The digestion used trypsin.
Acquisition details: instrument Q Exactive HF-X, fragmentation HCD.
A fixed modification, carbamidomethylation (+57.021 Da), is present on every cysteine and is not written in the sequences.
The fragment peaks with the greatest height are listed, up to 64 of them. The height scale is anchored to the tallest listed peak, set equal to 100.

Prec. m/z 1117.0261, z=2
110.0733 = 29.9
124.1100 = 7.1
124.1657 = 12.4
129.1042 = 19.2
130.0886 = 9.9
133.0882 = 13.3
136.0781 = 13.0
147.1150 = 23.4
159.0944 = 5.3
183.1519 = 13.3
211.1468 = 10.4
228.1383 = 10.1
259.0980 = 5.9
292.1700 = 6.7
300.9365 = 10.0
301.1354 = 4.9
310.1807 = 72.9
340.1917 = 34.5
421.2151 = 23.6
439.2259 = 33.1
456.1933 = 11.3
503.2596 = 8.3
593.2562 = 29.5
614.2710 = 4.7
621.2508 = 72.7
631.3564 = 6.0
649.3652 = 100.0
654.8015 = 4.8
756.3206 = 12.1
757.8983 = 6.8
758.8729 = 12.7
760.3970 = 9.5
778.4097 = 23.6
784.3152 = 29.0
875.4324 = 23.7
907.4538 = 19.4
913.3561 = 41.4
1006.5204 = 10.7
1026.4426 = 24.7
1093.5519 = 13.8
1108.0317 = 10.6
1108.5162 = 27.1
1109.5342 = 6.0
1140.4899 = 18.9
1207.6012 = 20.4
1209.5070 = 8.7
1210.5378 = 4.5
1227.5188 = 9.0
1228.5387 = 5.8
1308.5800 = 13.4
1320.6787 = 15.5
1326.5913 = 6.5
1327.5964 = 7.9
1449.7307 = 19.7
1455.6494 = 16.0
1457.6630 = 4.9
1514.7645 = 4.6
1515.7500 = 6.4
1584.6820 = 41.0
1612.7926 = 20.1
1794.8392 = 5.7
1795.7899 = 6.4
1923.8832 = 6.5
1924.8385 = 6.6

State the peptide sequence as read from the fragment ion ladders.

From precursor m/z 1117.0261 and charge 2+, the neutral mass comes to 2232.038 Da.

Beginning at water plus a proton (19.018), read the y ions from the C-terminus:
y1 147.1150: +128.0972 = K
y2 310.1807: +163.0657 = Y
y3 439.2259: +129.0452 = E
y5 649.3652: +210.1393 = a mass that would fit L/I + P
y6 778.4097: +129.0445 = E
y7 907.4538: +129.0441 = E
y8 1006.5204: +99.0666 = V
y9 1093.5519: +87.0315 = S
y10 1207.6012: +114.0493 = N
y11 1320.6787: +113.0775 = L/I
y12 1449.7307: +129.0520 = E
y13 1612.7926: +163.0619 = Y
Final y -> MH+: 620.25 = unidentified residues

b ions: N-terminus first, starting mass one proton (1.007):
b(n) 621.2508: +620.2435 = unidentified residues
b(n) 784.3152: +163.0644 = Y
b(n) 913.3561: +129.0409 = E
b(n) 1026.4426: +113.0865 = L/I
b(n) 1140.4899: +114.0473 = N
b(n) 1227.5188: +87.0289 = S
b(n) 1326.5913: +99.0725 = V
b(n) 1455.6494: +129.0581 = E
b(n) 1584.6820: +129.0326 = E

Combined: [620.2435 Da]YELNSVEE[210.1393 Da]EYK. These steps give only the mass of each gap. Leu and Ile weigh the same, so both are written L.

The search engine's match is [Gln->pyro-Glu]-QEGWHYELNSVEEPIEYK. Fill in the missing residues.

[Gln->pyro-Glu]-QEGWH accounts for the 620.2435 gap (calc. 620.234).
PI accounts for the 210.1393 gap (calc. 210.137).
Peptide mass: 2232.001 Da (calculated).

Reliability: 99%
Ion assignments:
  110.07 imm H
  129.10 y1-H2O
  130.09 y1-NH3
  136.08 imm Y
  147.12 y1
  159.09 imm W
  183.15 internal PI-CO
  211.15 internal PI
  228.14 internal LN
  259.10 internal EE
  292.17 y2-H2O
  301.14 internal HY
  310.18 y2
  340.19 internal EPI
  421.22 y3-H2O
  439.23 y3
  503.26 internal PIEY
  593.26 a5
  614.27 b10(2+)
  621.25 b5
  631.36 y5-H2O
  649.37 y5
  654.80 b11-H2O(2+)
  756.32 a6
  760.40 y6-H2O
  778.41 y6
  784.32 b6
  875.43 y14(2+)
  907.45 y7
  913.36 b7
  1006.52 y8
  1026.44 b8
  1093.55 y9
  1108.52 parent-NH3(2+)
  1140.49 b9
  1207.60 y10
  1209.51 b10-H2O
  1227.52 b10
  1308.58 b11-H2O
  1320.68 y11
  1326.59 b11
  1327.60 b11 13C
  1449.73 y12
  1455.65 b12
  1584.68 b13
  1612.79 y13